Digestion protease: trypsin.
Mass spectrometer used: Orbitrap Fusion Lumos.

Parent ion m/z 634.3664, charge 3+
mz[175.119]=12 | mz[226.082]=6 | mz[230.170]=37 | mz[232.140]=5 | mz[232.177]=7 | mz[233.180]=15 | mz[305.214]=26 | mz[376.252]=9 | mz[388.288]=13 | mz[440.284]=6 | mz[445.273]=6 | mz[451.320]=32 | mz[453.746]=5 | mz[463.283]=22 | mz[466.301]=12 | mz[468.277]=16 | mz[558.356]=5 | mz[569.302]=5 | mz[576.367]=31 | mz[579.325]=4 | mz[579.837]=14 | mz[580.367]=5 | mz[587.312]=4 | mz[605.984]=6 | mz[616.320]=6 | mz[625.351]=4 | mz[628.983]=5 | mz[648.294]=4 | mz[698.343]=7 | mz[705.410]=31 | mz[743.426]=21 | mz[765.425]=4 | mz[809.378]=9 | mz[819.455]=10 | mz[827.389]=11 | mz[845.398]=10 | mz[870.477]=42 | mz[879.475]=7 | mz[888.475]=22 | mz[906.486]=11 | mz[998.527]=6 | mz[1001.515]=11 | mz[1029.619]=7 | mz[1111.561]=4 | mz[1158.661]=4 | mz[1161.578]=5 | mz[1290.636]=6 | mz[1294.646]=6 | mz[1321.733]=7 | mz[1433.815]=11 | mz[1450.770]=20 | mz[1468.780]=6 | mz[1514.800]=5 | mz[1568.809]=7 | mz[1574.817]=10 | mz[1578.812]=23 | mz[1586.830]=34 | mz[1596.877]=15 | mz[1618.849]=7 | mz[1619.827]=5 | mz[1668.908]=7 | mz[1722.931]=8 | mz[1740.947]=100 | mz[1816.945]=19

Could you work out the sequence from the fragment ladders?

Precursor (3+) at m/z 634.3664: neutral mass 1900.077 Da.

y-ion ladder, read starting at the C-terminus, from H2O plus a proton (19.018):
y1 451.320: +432.302 = K(+304.21)
y2 580.367: +129.047 = E
y3 743.426: +163.059 = Y
y5 1001.515: +258.089 = perhaps E + E
y6 1433.815: +432.300 = K(+304.21)
Last y ion to whole peptide (MH+): 467.27 = Y with the terminal +304.21

b ladder from the N-terminus, baseline proton = 1.007:
b1 468.277: +467.270 = Y with the terminal +304.21
b3 1029.619: +561.342 = a gap that may be E + K(+304.21) (this step gives no order)
b4 1158.661: +129.042 = E
b5 1321.733: +163.072 = Y
b6 1450.770: +129.037 = E
End of the b ladder to MH+ - H2O: 432.30 = K(+304.21)

Given the precursor mass, the b ion at 1029.619 and the y ion at 1001.515 break bonds that are 129.04 apart: E

Record: peptide [+304.2071]-YK[+304.2071]EEYEK[+304.2071], matched; mass 1900.076 Da, calculated.

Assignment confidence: 0.99
Ions assigned: 451.320 [y1], 305.214 [tag ion], 743.426 [y3], 1450.770 [b6], 468.277 [b1], 579.837 [b4++], 1433.815 [y6], 1001.515 [y5], 1321.733 [b5], 1029.619 [b3], 440.284 [a1], 580.367 [y2], 1158.661 [b4]